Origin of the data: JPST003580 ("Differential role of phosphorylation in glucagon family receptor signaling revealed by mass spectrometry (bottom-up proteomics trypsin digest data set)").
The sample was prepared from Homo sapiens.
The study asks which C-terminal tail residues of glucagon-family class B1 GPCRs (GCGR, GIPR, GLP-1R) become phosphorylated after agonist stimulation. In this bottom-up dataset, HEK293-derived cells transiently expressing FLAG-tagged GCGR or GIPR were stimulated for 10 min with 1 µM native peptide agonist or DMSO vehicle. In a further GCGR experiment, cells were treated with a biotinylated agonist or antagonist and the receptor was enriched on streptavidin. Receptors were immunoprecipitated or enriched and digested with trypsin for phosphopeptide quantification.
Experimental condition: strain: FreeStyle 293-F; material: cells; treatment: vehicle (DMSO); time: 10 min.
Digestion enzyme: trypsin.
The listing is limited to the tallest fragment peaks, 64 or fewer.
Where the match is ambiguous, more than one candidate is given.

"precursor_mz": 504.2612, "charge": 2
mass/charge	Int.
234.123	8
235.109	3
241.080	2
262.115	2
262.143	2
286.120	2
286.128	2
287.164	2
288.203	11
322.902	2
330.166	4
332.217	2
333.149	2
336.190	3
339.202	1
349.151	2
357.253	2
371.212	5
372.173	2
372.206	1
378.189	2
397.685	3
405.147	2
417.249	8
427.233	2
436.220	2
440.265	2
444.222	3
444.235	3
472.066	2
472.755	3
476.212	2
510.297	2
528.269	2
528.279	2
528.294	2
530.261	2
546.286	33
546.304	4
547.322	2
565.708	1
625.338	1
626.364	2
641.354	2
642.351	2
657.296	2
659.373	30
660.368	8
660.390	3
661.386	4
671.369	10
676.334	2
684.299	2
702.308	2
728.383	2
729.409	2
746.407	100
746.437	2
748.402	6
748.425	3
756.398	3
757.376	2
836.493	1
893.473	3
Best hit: (cam)-GFSLEELR, probability 85%
PTMs: carbamidomethylation on the N-terminus; Chemical formula: C44H70N12O15; Precursor error: -0.5 ppm; Matched intensity: 64%; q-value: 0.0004; Order not shown by the fragments: L7-R8
Annotated peaks: {"a2": 234.123, "int(FS)": 235.109, "b2": 262.115, "y2": 288.203, "int(SLE)": 330.166, "b3": 349.151, "y3": 417.249, "b4-H2O": 444.222, "y4-H2O": 528.279, "y4": 546.286, "y5-H2O": 641.354, "y5-NH3": 642.351, "y5": 659.373, "b6-H2O": 702.308, "y6": 746.407, "y7": 893.473}